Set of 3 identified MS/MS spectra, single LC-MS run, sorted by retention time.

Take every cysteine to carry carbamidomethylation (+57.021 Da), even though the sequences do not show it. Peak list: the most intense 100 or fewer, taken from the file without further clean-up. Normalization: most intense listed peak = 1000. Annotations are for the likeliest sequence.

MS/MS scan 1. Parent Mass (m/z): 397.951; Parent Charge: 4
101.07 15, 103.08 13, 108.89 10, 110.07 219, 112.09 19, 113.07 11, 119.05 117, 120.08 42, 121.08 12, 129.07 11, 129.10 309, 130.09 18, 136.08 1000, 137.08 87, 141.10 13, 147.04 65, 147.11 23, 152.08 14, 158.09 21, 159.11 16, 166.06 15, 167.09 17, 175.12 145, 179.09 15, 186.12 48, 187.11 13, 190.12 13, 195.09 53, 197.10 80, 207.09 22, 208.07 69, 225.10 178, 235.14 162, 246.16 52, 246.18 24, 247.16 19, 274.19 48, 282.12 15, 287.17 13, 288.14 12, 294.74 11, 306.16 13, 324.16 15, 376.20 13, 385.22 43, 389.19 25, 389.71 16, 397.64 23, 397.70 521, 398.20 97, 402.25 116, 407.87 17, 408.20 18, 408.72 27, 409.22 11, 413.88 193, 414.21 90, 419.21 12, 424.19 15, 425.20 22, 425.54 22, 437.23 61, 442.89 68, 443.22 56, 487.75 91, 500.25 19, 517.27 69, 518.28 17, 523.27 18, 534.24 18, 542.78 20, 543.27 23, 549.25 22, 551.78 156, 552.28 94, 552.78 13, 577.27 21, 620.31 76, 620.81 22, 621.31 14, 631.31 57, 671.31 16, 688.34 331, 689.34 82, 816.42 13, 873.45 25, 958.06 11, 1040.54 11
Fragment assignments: 175.12 y1+, 274.19 y2+, 402.25 y3+, 517.27 y4+, 631.31 y5+, 688.34 y6+, 816.42 y7+, 408.72 y7++, 873.45 y8+, 437.23 y8++, 487.75 y9++, 523.27 y10++, 551.78 y11++, 620.31 y12++, 413.88 y12+++, 442.89 y13+++, 158.09 y1-NH3+, 385.22 y3-NH3+, 500.25 y4-NH3+, 671.31 y6-NH3+, 542.78 y11-H2O++, 543.27 y11-NH3++, 235.14 a2+, 129.07 int. GA, 159.11 int. VS-CO, 167.09 int. HG-CO, 186.12 int. GK, 187.11 int. VS, 195.09 int. HG, 197.10 int. SH-CO, 207.09 int. SH-H2O, 225.10 int. SH, 282.12 int. SHG, 287.17 int. TGK, 101.07 imm(Q), 110.07 imm(H), 112.09 imm(R-NH3), 136.08 imm(Y), 137.08 imm(Y) M+1, 409.22 y7++ M+1, 414.21 y12+++ M+1, 443.22 y13+++ M+1, 518.28 y4+ M+1, 552.28 y11++ M+1, 552.78 y11++ M+2, 620.81 y12++ M+1, 689.34 y6+ M+1
Likeliest peptide: YVSHGATGKGNDQVR
How sure: high
Matched intensity: 69%
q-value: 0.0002

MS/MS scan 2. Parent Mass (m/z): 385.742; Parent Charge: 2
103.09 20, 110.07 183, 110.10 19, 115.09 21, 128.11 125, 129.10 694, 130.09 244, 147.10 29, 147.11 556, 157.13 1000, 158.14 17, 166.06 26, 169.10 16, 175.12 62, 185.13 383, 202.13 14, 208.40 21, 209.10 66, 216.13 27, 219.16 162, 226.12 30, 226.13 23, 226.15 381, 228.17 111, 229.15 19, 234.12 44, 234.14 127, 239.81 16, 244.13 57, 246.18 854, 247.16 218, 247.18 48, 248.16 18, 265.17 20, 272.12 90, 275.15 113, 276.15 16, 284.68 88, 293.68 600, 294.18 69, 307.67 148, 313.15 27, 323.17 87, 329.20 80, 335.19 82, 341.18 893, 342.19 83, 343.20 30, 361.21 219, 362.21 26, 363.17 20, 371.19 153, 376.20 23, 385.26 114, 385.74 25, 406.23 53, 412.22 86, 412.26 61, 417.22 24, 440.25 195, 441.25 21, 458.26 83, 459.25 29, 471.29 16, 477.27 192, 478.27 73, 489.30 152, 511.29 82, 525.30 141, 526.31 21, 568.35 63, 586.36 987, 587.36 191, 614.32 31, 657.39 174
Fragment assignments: 147.11 y1+, 246.18 y2+, 361.21 y3+, 489.30 y4+, 586.36 y5+, 293.68 y5++, 657.39 y6+, 329.20 y6++, 185.13 b2+, 525.30 b5+, 129.10 y1-H2O+, 130.09 y1-NH3+, 228.17 y2-H2O+, 229.15 y2-NH3+, 343.20 y3-H2O+, 471.29 y4-H2O+, 568.35 y5-H2O+, 284.68 y5-H2O++, 157.13 a2+, 385.74 parent++, 169.10 int. AP, 216.13 int. KD-CO, 226.15 int. PK, 244.13 int. KD, 341.18 int. PKD, 440.25 int. PKDV, 158.14 a2+ M+1, 247.18 y2+ M+1, 294.18 y5++ M+1, 342.19 int. PKD M+1, 362.21 y3+ M+1, 441.25 int. PKDV M+1, 526.31 b5+ M+1, 587.36 y5+ M+1
Likeliest peptide: LAPKDVK
How sure: high
Matched intensity: 75%
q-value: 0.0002

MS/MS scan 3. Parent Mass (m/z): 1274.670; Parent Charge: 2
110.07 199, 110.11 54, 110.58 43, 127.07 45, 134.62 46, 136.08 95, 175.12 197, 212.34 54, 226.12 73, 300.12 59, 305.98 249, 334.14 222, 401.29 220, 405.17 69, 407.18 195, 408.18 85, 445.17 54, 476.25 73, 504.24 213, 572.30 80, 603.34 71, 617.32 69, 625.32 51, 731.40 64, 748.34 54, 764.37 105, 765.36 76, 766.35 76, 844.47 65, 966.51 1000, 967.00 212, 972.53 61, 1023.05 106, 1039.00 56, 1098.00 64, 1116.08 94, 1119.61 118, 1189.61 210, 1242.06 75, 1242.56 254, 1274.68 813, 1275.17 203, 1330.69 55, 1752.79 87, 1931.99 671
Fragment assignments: 175.12 y1+, 401.29 y3+, 603.34 y5+, 731.40 y6+, 844.47 y7+, 972.53 y8+, 1119.61 y9+, 1931.99 y18+, 966.51 y18++, 1023.05 y19++, 1116.08 y21++, 1189.61 y22++, 504.24 b5+, 617.32 b6+, 476.25 a5+, 334.14 int. FGE
Likeliest peptide: AVFGELPSGGGTVEKFQLQSDLLR
How sure: fairly high
Matched intensity: 49%
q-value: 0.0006

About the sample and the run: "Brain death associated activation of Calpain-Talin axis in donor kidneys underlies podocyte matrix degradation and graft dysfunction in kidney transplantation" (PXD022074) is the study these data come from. Organism of origin: Homo sapiens. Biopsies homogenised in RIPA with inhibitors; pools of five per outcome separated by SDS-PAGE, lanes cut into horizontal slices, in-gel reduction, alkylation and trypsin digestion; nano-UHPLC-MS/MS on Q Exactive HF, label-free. The digest was prepared with trypsin. Instrument: Q Exactive HF.